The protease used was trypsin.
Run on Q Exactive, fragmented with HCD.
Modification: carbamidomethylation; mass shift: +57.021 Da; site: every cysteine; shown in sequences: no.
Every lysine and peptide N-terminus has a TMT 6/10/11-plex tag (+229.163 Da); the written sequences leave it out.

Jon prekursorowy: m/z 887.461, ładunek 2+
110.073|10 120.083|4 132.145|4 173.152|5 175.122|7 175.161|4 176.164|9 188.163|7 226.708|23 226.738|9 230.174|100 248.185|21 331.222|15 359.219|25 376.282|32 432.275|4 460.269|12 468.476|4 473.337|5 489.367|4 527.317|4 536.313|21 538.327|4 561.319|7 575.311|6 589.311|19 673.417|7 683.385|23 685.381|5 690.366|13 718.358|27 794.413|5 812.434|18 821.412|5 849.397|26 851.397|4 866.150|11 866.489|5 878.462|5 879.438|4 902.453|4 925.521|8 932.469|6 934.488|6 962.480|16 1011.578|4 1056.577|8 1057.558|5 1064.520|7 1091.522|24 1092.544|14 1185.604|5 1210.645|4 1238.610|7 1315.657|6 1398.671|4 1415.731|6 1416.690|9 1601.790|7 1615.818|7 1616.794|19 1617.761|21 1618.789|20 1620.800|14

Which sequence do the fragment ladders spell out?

At charge 2+, a precursor m/z of 887.461 gives a neutral mass of 1772.907 Da.

The y series goes from the C-terminus, and its starting value is water plus a proton (19.018):
y1 376.282: +357.264 = K(+229.16)
y2 536.313: +160.031 = C(+57.02)
y3 683.385: +147.072 = F
y4 812.434: +129.049 = E
y5 925.521: +113.087 = L/I
y6 1056.577: +131.056 = M
y7 1185.604: +129.027 = E
Intact peptide (MH+) less the final y ion: 588.31 = a gap, left open

b ladder, read from the N-terminal end, beginning with a proton (1.007):
b1 359.219: +358.212 = E with the terminal +229.16
b2 460.269: +101.050 = T
b3 589.311: +129.042 = E
b4 718.358: +129.047 = E
b5 849.397: +131.039 = M
b6 962.480: +113.083 = L/I
b7 1091.522: +129.042 = E
b8 1238.610: +147.088 = F
From the last b ion up to MH+ less water: 517.29 = a gap, perhaps C(+57.02) + K(+229.16)

The peptide that matches is ETEEMLEFCK, with a calculated mass of 1772.873 Da. The mass differences alone cannot distinguish L from I.

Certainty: secure
Annotation:
Imm-F 120.08
whole tag 230.17
a1 331.22
b1 359.22
y1 376.28
a2 432.28
b2 460.27
y2 536.31
a3 561.32
b3 589.31
y3 683.39
a4 690.37
b4 718.36
y4-H2O 794.41
y4 812.43
a5 821.41
b5 849.40
p-H2O++ 878.46
y5 925.52
a6 934.49
b6 962.48
y6 1056.58
b7 1091.52
b7 isotope 1092.54
y7 1185.60
b8 1238.61
y9-NH3 1398.67
y9 1415.73